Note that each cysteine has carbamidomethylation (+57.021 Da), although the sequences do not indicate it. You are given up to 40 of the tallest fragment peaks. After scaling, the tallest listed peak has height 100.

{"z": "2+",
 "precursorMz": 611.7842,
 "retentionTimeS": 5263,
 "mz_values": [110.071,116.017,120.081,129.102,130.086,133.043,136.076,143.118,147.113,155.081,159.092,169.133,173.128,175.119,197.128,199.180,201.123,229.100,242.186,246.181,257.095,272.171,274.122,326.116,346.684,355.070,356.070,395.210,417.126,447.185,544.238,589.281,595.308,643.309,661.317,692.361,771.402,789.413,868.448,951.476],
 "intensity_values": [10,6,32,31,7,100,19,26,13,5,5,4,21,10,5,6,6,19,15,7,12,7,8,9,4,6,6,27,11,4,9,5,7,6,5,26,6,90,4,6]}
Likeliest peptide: CICPPGYEVK
Reliability: 0.99
PTMs: only the fixed ones
Calculated mass: 1221.5522 Da
Precursor error: +1.3 ppm
Share of listed intensity explained: 61%
Source protein: Fibrillin-2 (FBN2, P35556)
Residues: 2041-2050
Organism: Homo sapiens
Peak annotations: 147.113 y_1; 246.181 y_2; 595.308 y_5; 692.361 y_6; 346.684 y_6^2; 789.413 y_7; 395.210 y_7^2; 274.122 b_2; 129.102 y_1-18; 130.086 y_1-17; 771.402 y_7-18; 133.043 a_1; 155.081 internal-PG; 447.185 internal-PGYE; 544.238 internal-PPGYE; 643.309 internal-PPGYEV; 136.076 imm. Y

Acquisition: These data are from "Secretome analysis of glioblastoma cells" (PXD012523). The sample originates from Homo sapiens. Recorded for this sample: strain: LN308 glioblastoma cell line; material: conditioned medium (secretome); medium: serum-free DMEM; extract: ethanol-precipitated proteins, tryptic digest. The enzyme used for digestion was trypsin. Peptides were fragmented with HCD and the spectra were recorded on Q Exactive.